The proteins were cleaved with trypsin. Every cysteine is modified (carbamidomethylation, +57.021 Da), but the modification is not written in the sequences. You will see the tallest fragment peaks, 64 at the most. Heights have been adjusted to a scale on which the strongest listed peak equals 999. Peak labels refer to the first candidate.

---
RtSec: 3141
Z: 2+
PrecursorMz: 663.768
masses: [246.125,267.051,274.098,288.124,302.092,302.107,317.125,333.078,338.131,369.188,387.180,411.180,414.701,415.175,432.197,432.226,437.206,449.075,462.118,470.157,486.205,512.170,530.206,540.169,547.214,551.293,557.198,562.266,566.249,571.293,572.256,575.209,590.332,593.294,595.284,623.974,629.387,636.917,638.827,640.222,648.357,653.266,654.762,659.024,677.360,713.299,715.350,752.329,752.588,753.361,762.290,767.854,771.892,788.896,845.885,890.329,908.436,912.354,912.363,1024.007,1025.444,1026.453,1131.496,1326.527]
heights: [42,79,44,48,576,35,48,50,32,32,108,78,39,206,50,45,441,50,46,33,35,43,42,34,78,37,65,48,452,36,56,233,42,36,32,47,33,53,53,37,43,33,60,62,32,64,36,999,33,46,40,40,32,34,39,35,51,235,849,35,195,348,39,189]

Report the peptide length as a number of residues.
10 residues.

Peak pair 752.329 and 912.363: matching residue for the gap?
The distance between the peaks is 160.034, which fits the residue mass of cysteine (C) with carbamidomethylation, 160.031.

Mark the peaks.
y3 +FDR at 437.206 | y4 +E at 566.249 | y5 +W at 752.329 | y6 +C at 912.363 | y7 +L at 1025.444 | b3 +DGE at 302.092 | b4 +L at 415.175 | b5 +C at 575.209 | b7 +WE at 890.329 | b5-H2O at 557.198 | a3 at 274.098 | a5 at 547.214 | precursor-H2O(2+) at 654.762 | precursor at 1326.527

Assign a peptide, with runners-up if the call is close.
DGELCWEFDR (very strong, 99%)

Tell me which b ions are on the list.
b3, b4, b5 and b7.

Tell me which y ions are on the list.
y3, y4, y5, y6 and y7.

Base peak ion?
m/z 752.329 = y5; the last 5 residues (WEFDR), charge 1+.

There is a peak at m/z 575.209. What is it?
m/z 575.209 is due to b5, that is, the first 5 residues (DGELC), charge 1+.